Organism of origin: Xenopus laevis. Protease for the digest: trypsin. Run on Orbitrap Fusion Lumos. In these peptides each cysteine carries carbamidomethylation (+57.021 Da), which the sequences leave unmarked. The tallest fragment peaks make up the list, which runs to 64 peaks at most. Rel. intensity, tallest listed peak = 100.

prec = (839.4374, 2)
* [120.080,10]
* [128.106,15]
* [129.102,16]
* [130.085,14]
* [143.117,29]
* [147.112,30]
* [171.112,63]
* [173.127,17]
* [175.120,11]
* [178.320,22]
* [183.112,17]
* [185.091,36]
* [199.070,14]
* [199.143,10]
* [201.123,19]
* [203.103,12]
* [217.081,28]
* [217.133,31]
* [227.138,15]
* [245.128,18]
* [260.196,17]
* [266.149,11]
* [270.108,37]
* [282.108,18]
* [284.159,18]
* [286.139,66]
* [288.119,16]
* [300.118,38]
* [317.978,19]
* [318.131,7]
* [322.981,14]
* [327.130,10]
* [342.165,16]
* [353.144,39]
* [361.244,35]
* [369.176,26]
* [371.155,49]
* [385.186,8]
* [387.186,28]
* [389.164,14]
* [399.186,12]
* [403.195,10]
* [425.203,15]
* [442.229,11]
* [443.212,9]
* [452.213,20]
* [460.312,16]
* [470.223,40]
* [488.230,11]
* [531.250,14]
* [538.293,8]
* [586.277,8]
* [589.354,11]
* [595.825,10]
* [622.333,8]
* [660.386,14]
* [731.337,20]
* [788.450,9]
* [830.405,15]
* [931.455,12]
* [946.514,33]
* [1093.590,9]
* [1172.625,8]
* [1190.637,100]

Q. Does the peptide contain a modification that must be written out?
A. No, there is none to report.

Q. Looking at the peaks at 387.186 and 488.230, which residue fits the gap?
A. Between the peaks lies a gap of 101.044, matching threonine (T), for which the residue mass is 101.048.

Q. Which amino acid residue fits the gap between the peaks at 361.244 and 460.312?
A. The peaks are 99.068 apart, matching valine (V) with residue mass 99.068.

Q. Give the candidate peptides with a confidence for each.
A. VADTTPFGTQAEVTLK [99%]

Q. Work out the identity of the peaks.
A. 147.112: y1 +K | 260.196: y2 +L | 361.244: y3 +T | 460.312: y4 +V | 589.354: y5 +E | 660.386: y6 +A | 788.450: y7 +Q | 946.514: y9 +GT | 1093.590: y10 +F | 1190.637: y11 +P | 595.825: y11++ | 171.112: b2 +VA | 286.139: b3 +D | 387.186: b4 +T | 488.230: b5 +T | 129.102: y1-H2O | 130.085: y1-NH3 | 538.293: y10-H2O++ | 1172.625: y11-H2O | 369.176: b4-H2O | 470.223: b5-H2O | 143.117: a2 | 173.127: VT-CO internal | 183.112: VT-H2O internal | 185.091: TT-H2O internal | 199.070: DT-H2O internal | 201.123: VT internal | 203.103: TT internal | 217.081: DT internal | 217.133: PF-CO internal | 245.128: PF internal | 270.108: ADT-H2O internal | 288.119: ADT internal | 300.118: DTT-H2O internal | 318.131: DTT internal | 389.164: ADTT internal | 403.195: TPFG internal | 120.080: immonium F

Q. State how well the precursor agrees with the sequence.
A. Against the calculated m/z of 839.4383, the error is -1.1 ppm.

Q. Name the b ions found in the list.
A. b2, b3, b4 and b5.